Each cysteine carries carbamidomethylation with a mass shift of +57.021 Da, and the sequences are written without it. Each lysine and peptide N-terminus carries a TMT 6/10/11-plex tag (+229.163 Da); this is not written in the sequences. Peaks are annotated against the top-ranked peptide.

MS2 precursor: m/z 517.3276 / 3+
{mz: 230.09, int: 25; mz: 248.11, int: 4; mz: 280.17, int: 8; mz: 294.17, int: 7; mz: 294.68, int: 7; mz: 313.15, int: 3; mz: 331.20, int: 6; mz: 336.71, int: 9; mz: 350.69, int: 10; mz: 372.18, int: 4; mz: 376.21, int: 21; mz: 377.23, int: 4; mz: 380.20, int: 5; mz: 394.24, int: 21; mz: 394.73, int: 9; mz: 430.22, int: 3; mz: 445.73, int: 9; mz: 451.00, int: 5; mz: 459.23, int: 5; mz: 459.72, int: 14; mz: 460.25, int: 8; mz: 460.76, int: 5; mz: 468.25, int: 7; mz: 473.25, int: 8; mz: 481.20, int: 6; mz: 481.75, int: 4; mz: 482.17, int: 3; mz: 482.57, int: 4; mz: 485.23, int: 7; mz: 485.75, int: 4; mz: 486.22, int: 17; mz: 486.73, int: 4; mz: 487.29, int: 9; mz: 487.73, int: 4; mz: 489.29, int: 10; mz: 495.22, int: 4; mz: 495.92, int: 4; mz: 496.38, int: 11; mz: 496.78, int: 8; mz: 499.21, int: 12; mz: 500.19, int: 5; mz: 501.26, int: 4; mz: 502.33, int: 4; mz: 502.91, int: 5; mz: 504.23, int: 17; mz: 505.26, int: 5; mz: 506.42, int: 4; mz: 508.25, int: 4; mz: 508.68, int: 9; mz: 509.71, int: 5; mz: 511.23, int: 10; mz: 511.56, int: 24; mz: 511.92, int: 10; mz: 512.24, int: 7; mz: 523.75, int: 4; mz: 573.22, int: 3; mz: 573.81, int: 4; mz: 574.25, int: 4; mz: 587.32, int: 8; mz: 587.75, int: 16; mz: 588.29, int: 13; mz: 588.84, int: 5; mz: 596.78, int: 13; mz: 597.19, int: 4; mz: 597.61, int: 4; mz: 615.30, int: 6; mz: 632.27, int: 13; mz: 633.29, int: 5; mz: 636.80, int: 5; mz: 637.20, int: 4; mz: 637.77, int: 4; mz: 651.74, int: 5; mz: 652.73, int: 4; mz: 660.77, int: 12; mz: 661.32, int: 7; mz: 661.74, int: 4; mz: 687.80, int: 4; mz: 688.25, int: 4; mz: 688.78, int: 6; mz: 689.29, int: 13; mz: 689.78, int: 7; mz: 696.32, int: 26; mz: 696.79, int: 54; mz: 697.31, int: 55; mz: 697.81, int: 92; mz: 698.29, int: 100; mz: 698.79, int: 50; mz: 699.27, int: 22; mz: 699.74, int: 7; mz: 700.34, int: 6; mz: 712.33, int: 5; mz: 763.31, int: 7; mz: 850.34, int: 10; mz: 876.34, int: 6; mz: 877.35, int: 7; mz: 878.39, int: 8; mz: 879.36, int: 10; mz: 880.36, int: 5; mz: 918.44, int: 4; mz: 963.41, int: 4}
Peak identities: 376.21 -> y_1 +K, 504.23 -> y_2 +Q, 632.27 -> y_3 +Q, 763.31 -> y_4 +M, 850.34 -> y_5 +S, 963.41 -> y_6 +L, 587.32 -> b_1 +K, 350.69 -> b_2++ +L, 394.24 -> b_3++ +S, 918.44 -> b_4 +M, 459.72 -> b_4++, 587.75 -> b_6++ +QQ, 486.22 -> y_2-H2O, 511.56 -> precursor-H2O+++, 377.23 -> y_1 13C, 505.26 -> y_2 13C, 633.29 -> y_3 13C
Proposed peptide: KLSMQQK
Confidence: 0.99
PTMs: only the fixed ones | Calculated mass: 1548.9630 Da | Precursor error: -1.3 ppm | Explained intensity: 18% | Backbone bonds with an ion: 6 of 6 | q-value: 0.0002 | Neutral mass: 1548.961 Da | Order taken from the database: none

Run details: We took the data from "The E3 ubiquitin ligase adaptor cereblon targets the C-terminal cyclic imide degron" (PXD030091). Species in the dataset: Homo sapiens and Bos taurus. Sample conditions: strain: MM.1S; material: cells. The protease here was trypsin. Instrument: Orbitrap Fusion Lumos, CID. The fragment scans are low resolution (about ±0.5 m/z).